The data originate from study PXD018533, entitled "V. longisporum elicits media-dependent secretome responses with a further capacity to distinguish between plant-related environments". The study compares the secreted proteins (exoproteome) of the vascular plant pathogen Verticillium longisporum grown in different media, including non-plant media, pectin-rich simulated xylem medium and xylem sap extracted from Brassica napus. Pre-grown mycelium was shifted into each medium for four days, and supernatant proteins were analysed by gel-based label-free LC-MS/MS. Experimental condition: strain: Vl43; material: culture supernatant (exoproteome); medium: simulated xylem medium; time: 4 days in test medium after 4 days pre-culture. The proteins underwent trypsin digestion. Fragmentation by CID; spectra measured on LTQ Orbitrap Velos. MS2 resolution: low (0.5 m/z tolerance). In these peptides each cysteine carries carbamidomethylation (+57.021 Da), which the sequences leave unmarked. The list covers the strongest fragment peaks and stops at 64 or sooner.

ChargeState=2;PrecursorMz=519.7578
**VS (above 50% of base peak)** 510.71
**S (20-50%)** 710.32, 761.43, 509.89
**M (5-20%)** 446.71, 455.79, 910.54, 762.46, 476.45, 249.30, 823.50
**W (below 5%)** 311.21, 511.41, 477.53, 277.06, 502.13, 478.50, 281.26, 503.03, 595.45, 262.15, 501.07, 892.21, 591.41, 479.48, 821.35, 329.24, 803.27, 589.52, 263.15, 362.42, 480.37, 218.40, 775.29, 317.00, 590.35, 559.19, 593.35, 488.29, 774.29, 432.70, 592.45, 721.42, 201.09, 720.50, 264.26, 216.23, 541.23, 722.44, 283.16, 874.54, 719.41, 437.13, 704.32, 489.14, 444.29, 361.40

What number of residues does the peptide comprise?
Number of residues: 10.

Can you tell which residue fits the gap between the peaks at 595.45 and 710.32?
The interval measures 114.87 and matches aspartate (D), residue mass 115.03.

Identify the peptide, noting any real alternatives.
GASIDDYVAK
Est. probability: 99%
Close rivals: none close

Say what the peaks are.
b4-18 311.21
b4 329.24
y8-18^2 446.71
y8^2 455.79
precursor-18^2 510.71
y5 595.45
y6 710.32
b8 821.35
y7 823.50
y8 910.54

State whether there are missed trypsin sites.
None were missed.

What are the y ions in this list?
y5, y6, y7 and y8.

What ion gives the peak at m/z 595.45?
The peak at m/z 595.45 is assigned to y5, which represents the last 5 residues (DYVAK), charge 1+.